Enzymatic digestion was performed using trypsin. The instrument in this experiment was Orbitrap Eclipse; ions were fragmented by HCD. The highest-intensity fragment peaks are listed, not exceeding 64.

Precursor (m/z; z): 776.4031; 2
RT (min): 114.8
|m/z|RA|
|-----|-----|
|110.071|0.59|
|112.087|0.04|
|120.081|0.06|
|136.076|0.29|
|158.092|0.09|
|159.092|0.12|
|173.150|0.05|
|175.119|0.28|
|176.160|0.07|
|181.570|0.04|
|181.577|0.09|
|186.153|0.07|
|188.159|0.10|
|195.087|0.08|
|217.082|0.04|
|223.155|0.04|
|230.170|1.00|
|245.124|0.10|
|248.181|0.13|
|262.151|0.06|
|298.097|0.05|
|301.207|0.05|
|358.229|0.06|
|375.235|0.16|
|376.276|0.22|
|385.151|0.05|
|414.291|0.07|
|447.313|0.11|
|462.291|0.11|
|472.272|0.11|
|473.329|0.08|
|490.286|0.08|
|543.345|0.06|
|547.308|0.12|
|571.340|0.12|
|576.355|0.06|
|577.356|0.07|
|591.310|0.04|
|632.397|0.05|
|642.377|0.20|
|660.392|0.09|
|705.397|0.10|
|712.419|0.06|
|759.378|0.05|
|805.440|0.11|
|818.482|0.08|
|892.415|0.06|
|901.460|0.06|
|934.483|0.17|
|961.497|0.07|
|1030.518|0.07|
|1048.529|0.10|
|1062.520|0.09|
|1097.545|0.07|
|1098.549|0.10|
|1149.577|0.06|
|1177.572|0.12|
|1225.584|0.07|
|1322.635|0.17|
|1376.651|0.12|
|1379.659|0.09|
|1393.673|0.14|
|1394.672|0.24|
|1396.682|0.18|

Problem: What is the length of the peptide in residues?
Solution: 11 residues long.

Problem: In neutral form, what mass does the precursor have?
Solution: The calculation (m/z − 1.00728) × 2 returns 1550.792 Da.

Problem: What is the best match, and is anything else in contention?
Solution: [TMT6plex]-PYGLDWSELSR
How sure: firm, 99%
Could also be: n/a

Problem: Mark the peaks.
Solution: 112.087 = R-17 immonium, 136.076 = Y immonium, 158.092 = y1-17, 159.092 = W immonium, 175.119 = y1, 230.170 = whole tag, 245.124 = y2-17, 262.151 = y2, 375.235 = y3, 462.291 = a2, 472.272 = b2-18, 490.286 = b2, 547.308 = b3, 591.310 = y5, 632.397 = a4, 642.377 = b4-18, 660.392 = b4, 759.378 = y6-18, 892.415 = y7, 961.497 = b6, 1030.518 = b7-18, 1048.529 = b7, 1062.520 = y9, 1149.577 = a8, 1177.572 = b8, 1225.584 = y10

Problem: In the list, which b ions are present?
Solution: b2, b3, b4, b6, b7 and b8.

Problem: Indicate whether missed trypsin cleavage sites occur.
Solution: None.